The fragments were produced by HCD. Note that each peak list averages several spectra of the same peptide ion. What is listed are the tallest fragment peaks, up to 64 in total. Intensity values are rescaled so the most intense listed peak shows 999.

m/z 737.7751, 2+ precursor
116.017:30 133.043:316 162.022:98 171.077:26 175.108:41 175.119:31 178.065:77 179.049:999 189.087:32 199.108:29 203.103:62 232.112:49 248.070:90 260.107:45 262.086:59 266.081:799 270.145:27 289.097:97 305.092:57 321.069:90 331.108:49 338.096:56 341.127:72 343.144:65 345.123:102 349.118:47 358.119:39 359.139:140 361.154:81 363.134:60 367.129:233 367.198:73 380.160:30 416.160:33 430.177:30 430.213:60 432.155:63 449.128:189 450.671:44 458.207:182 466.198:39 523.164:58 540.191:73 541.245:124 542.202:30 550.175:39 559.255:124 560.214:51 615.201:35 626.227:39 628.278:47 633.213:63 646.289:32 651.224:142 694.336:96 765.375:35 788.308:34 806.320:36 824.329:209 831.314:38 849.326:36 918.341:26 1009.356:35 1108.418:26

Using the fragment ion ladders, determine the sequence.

Taking the precursor at m/z 737.7751 with its charge of 2+, we get a neutral mass of 1473.536 Da.

y fragments, read from the C-terminus, starting with one water and one proton (19.018):
y ion 179.049: +160.031 = a gap consistent with C + G
y ion 266.081: +87.032 = S
y ion 367.129: +101.048 = T
y ion 466.198: +99.069 = V
y ion 626.227: +160.029 = a gap consistent with C + G
y ion 824.329: +198.102 = a gap consistent with P + T
The gap from the last y ion to the whole peptide (MH+) is 650.21, which corresponds to a gap, left open

Series: b; read from: N-terminus; start: a proton (1.007):
b2 203.103: +202.096 = a gap consistent with A + M, or C + V, or T + T
b ion 363.134: +160.031 = a gap consistent with C + G
b ion 523.164: +160.030 = a gap consistent with C + G
b ion 651.224: +128.060 = Q
b ion 849.326: +198.102 = a gap consistent with P + T
b ion 1009.356: +160.030 = a gap consistent with C + G
b ion 1108.418: +99.062 = V
Step from the last b ion to MH+ less water: 348.11 = a gap, left open

What the steps support is [202.096][160.031][160.030]Q[198.102][160.030]VTS[160.031]; they leave the rest open.

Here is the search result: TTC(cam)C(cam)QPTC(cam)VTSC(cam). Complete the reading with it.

202.096 = TT (calculated 202.095)
160.031 = C(cam) (calculated 160.031)
160.030 = C(cam) (calculated 160.031)
198.102 = PT (calculated 198.100)
160.030 = C(cam) (calculated 160.031)
160.031 = C(cam) (calculated 160.031)
Calculated mass 1473.536 Da; observed 1473.536 Da.

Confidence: 99%
Fragment annotation: 133.043 C(cam) immonium, 171.077 int TS-H2O, 175.108 a(2), 179.049 y(1), 189.087 int TS, 199.108 int PT, 203.103 b(2), 232.112 int C(cam)V-CO, 248.070 y(2)-H2O, 260.107 int C(cam)V, 262.086 int TC(cam), 266.081 y(2), 289.097 int C(cam)Q, 321.069 int C(cam)C(cam), 341.127 int PTC(cam)-H2O, 343.144 int TC(cam)V-H2O, 345.123 b(3)-H2O, 349.118 y(3)-H2O, 359.139 int PTC(cam), 361.154 int TC(cam)V, 363.134 b(3), 367.129 y(3), 449.128 int C(cam)C(cam)Q, 458.207 int PTC(cam)V, 466.198 y(4), 523.164 b(4), 550.175 int TC(cam)C(cam)Q, 559.255 int PTC(cam)VT, 626.227 y(5), 633.213 b(5)-H2O, 646.289 int PTC(cam)VTS, 651.224 b(5), 806.320 y(7)-H2O, 824.329 y(7), 831.314 b(7)-H2O, 849.326 b(7), 1009.356 b(8), 1108.418 b(9)